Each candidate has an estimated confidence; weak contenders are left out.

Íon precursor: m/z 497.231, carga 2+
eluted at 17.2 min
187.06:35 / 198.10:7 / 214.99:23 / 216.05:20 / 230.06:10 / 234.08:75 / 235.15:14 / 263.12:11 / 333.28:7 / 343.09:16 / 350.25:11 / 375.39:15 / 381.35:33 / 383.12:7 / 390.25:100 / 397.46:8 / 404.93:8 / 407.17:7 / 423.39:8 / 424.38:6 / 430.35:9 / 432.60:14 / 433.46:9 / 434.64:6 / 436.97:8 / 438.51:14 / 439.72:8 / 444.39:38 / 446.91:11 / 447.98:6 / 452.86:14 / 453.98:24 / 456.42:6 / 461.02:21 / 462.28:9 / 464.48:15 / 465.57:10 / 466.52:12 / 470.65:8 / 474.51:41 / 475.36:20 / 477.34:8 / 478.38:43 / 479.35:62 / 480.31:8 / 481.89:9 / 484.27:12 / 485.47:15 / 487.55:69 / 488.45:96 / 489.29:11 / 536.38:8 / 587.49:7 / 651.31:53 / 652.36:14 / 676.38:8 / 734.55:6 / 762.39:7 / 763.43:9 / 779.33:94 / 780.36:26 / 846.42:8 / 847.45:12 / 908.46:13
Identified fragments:
mz,ion
390.25,y(6)^2
488.45,prec-H2O^2
779.33,y(6)
651.31,y(5)
187.06,a(2)
780.36,y(6) M+1
214.99,b(2)
343.09,b(3)
652.36,y(5) M+1
847.45,b(7)
536.38,y(4)
407.17,y(3)
762.39,y(6)-NH3
Best match: DVQDEM[Oxidation]LK, probability 99%
Elemental formula: C40H68N10O17S | Calculated monoisotopic mass: 992.4485 Da | Explained intensity: 37% | Backbone bonds with an ion: 5 of 7 | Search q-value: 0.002 | Protein match: 3-oxoacyl-[acyl-carrier-protein] reductase FabG (fabG, P51831) | Protein positions: 198-205 | Species: Bacillus subtilis | Precursor neutral mass: 992.447 Da

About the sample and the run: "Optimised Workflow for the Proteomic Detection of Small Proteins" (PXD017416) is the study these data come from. The origin of the sample is Bacillus subtilis subsp. subtilis str. 168. Conditions of this sample: strain: 168 trp+; material: cells (intracellular proteins); extract: Lys-C digest; method: LTQ Orbitrap Elite, CID. The peptide ions were fragmented by CID. Fragments were measured at unit resolution, so match them within 0.5 m/z.